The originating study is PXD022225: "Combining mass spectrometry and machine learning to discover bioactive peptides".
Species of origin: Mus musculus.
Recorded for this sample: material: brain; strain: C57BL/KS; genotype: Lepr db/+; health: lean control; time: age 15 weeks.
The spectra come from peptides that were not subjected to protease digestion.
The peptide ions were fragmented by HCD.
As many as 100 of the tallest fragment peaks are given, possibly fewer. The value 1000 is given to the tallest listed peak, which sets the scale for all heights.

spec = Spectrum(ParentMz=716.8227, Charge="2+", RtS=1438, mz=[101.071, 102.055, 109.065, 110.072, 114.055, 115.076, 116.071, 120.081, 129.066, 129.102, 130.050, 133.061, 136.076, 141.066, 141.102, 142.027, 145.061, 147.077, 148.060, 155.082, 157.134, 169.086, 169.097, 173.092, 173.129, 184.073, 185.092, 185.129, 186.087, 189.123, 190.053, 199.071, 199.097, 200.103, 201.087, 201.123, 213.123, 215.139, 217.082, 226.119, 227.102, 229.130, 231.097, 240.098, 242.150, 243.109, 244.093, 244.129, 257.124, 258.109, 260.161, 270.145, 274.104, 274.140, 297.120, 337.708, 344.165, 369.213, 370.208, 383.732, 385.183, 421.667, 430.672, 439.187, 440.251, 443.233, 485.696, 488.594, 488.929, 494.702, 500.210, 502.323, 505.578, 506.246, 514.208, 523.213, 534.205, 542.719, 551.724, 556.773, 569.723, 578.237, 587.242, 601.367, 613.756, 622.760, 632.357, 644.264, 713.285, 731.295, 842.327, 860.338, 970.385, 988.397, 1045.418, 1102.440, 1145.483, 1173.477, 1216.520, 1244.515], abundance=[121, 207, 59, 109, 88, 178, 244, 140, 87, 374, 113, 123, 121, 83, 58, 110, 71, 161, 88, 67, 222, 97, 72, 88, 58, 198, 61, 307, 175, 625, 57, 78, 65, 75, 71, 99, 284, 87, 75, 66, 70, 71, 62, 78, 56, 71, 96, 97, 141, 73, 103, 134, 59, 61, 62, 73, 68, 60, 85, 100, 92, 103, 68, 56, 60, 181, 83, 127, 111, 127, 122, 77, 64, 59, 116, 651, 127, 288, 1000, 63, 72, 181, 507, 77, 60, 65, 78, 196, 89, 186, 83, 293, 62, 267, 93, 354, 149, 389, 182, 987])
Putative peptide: (+42.01)-ADRDSGSEQGGAALG [very high]
Mods: acetylation on the N-terminus | Calculated monoisotopic mass: 1431.6226 Da | Precursor mass error: +5.7 ppm | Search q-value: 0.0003 | From protein: Transcriptional activator protein Pur-alpha (Pura, P42669) | Order taken from the database: D2-R3, L14-G15
Interpreted peaks: 189.123 (y2) | 260.161 (y3) | 114.055 (b1) | 385.183 (b3) | 500.210 (b4) | 587.242 (b5) | 644.264 (b6) | 731.295 (b7) | 860.338 (b8) | 430.672 (b8^2) | 988.397 (b9) | 494.702 (b9^2) | 1045.418 (b10) | 523.213 (b10^2) | 1102.440 (b11) | 551.724 (b11^2) | 1173.477 (b12) | 1244.515 (b13) | 622.760 (b13^2) | 242.150 (y3-H2O) | 713.285 (b7-H2O) | 842.327 (b8-H2O) | 421.667 (b8-H2O^2) | 970.385 (b9-H2O) | 485.696 (b9-H2O^2) | 514.208 (b10-H2O^2) | 542.719 (b11-H2O^2) | 578.237 (b12-H2O^2) | 613.756 (b13-H2O^2) | 201.087 (a2) | 1145.483 (a12) | 1216.520 (a13) | 129.066 (int(GA)) | 145.061 (int(SG)) | 157.134 (int(AL-CO)) | 185.129 (int(AL)) | 186.087 (int(QG)) | 199.071 (int(SE-H2O)) | 200.103 (int(GAA)) | 217.082 (int(SE)) | 240.098 (int(EQ-H2O)) | 243.109 (int(QGG)) | 257.124 (int(GGAA)) | 258.109 (int(EQ)) | 274.104 (int(GSE)) | 101.071 (Imm-Q) | 102.055 (Imm-E)